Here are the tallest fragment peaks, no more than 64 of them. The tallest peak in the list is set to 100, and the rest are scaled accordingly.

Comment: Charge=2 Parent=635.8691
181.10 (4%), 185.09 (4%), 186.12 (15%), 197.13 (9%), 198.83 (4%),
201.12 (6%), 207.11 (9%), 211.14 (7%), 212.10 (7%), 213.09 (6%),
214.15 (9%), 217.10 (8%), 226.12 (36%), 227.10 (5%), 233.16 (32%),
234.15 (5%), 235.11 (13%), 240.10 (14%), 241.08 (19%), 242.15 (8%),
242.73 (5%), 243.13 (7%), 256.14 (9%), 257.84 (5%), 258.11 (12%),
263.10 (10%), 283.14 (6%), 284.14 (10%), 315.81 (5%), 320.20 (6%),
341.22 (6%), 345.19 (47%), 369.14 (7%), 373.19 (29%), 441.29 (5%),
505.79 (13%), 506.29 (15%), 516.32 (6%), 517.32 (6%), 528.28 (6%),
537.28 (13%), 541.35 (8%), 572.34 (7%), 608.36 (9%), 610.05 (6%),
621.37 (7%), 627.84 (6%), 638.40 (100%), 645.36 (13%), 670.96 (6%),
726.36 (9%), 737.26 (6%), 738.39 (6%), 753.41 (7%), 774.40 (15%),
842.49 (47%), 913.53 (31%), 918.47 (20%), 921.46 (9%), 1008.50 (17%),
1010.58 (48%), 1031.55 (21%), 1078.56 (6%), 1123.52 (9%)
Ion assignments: 541.35: y5; 638.40: y6 +P; 842.49: y8 +GF; 913.53: y9 +A; 1010.58: y10 +P; 505.79: y10(2+); 621.37: y6-17; 233.16: a2; 226.12: internal PAG; 373.19: internal PAGF; 506.29: y10(2+) iso1
Putative peptide: FIPAGFPGPIVR [high]
Elemental formula: C63H95N15O13
Monoisotopic mass: 1269.7234 Da
Bond coverage: 5 of 11
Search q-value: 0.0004
Source protein: Chlorophyllide reductase subunit Z (bchZ, Q8KAN1)
Species: Chlorobaculum tepidum
Precursor neutral mass: 1269.724 Da
Order not shown by the fragments: F1-I2, G5-F6, G8-R12
Likely co-fragmented peptide: QLLSWELEVR (2+), giving 242.15: b2; 516.32: y4; 645.36: y5; 918.47: y7; 1031.55: y8

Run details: The material is from Chlorobaculum tepidum TLS. Conditions of this sample: material: whole cell lysate; time: 40 hours post incubation. Cleaved with trypsin. Ion dissociation was performed by HCD.